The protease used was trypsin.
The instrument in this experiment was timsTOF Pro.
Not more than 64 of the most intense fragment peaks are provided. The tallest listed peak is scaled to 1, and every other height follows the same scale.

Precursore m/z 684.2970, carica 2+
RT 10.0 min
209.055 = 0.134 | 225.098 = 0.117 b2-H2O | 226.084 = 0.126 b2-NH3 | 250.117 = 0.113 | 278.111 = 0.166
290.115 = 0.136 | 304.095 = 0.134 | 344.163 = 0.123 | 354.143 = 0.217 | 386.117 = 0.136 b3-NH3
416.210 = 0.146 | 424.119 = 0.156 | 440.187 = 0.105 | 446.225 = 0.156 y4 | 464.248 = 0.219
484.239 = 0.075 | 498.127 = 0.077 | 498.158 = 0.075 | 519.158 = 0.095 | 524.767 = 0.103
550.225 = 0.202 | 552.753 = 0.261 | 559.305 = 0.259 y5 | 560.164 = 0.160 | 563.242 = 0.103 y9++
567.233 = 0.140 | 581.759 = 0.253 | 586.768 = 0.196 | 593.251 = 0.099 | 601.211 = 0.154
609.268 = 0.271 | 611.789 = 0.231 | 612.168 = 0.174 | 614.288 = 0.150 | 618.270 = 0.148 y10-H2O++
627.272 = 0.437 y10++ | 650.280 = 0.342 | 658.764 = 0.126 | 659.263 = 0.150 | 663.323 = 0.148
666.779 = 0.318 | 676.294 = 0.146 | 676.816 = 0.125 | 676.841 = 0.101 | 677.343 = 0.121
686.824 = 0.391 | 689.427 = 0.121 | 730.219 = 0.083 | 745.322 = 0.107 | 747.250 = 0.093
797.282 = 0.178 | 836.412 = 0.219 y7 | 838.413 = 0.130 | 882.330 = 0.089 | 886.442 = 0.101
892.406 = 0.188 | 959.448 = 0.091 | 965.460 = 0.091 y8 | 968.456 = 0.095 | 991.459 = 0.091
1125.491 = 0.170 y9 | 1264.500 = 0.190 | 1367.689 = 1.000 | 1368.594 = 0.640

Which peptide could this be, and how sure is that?
NQC[Carbamidomethyl]ENYLSDPK, probability 99%